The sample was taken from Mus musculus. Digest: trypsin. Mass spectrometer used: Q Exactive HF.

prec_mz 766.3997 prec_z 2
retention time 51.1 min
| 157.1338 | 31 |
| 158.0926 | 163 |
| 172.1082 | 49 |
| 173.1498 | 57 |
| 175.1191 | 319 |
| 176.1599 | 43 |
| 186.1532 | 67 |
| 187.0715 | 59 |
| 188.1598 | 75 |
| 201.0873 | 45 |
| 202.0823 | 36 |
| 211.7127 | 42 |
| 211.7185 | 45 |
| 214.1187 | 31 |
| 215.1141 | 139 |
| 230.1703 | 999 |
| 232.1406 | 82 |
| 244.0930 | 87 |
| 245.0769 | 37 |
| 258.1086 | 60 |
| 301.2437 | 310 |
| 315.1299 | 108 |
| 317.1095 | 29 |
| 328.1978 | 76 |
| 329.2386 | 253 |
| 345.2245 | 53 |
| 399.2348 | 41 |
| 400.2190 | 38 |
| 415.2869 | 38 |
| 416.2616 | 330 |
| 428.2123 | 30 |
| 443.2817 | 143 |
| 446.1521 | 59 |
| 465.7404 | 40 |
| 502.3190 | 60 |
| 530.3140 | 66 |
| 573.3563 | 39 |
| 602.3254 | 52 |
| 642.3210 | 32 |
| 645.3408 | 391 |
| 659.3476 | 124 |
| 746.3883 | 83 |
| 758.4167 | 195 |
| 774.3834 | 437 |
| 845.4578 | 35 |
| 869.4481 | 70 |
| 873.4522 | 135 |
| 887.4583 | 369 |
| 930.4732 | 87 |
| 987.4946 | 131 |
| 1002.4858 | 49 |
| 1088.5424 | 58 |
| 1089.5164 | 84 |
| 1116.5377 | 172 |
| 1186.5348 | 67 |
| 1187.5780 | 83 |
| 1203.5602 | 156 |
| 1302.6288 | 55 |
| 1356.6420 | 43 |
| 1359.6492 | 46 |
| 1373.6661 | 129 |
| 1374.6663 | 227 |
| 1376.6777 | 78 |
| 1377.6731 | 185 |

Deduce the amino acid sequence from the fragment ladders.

With m/z 766.3997 and charge 2+, the precursor has a neutral mass of 1530.785 Da.

With water plus a proton (19.018) as the starting point, the y ladder from the C-terminus reads:
y1 175.1191: +156.1013 = R
y2 232.1406: +57.0215 = G
y3 345.2245: +113.0839 = L/I
y4 416.2616: +71.0371 = A
y 602.3254: +186.0638 = a mass that would fit W, or A + D, or E + G
y 659.3476: +57.0222 = G
y 758.4167: +99.0691 = V
y 887.4583: +129.0416 = E
y 1002.4858: +115.0275 = D
y 1089.5164: +87.0306 = S
y 1203.5602: +114.0438 = N
Subtracting the last y ion from MH+: 328.23 = V with the terminal +229.16

b series, read from the N-terminus, starting from a proton (1.007):
b1 329.2386: +328.2313 = V with the terminal +229.16
b2 443.2817: +114.0431 = N
b3 530.3140: +87.0323 = S
b4 645.3408: +115.0268 = D
b5 774.3834: +129.0426 = E
b6 873.4522: +99.0688 = V
b7 930.4732: +57.0210 = G
b8 987.4946: +57.0214 = G
b9 1116.5377: +129.0431 = E
b10 1187.5780: +71.0403 = A
From the last b ion up to MH+ less water: 326.20 = residues left unassigned

The peptide (tmt)-VNSDEVGGEALGR is the match, with a theoretical mass of 1530.784 Da. Caveat: nothing in these steps tells L from I.

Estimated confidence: 99%
Peaks accounted for: 175.1191 = y1, 232.1406 = y2, 345.2245 = y3, 416.2616 = y4, 602.3254 = y6, 659.3476 = y7, 758.4167 = y8, 887.4583 = y9, 1002.4858 = y10, 1089.5164 = y11, 1203.5602 = y12, 329.2386 = b1, 443.2817 = b2, 530.3140 = b3, 645.3408 = b4, 774.3834 = b5, 873.4522 = b6, 930.4732 = b7, 987.4946 = b8, 1116.5377 = b9, 1187.5780 = b10, 158.0926 = y1-NH3, 215.1141 = y2-NH3, 328.1978 = y3-NH3, 399.2348 = y4-NH3, 642.3210 = y7-NH3, 869.4481 = y9-H2O, 1186.5348 = y12-NH3, 301.2437 = a1, 415.2869 = a2, 502.3190 = a3, 746.3883 = a5, 845.4578 = a6, 1088.5424 = a9, 187.0715 = internal-GE, 201.0873 = internal-EA, 202.0823 = internal-NS, 214.1187 = internal-VGG, 244.0930 = internal-GGE, 245.0769 = internal-DE, 258.1086 = internal-GEA, 315.1299 = internal-GGEA, 317.1095 = internal-NSD, 446.1521 = internal-NSDE, 230.1703 = whole tag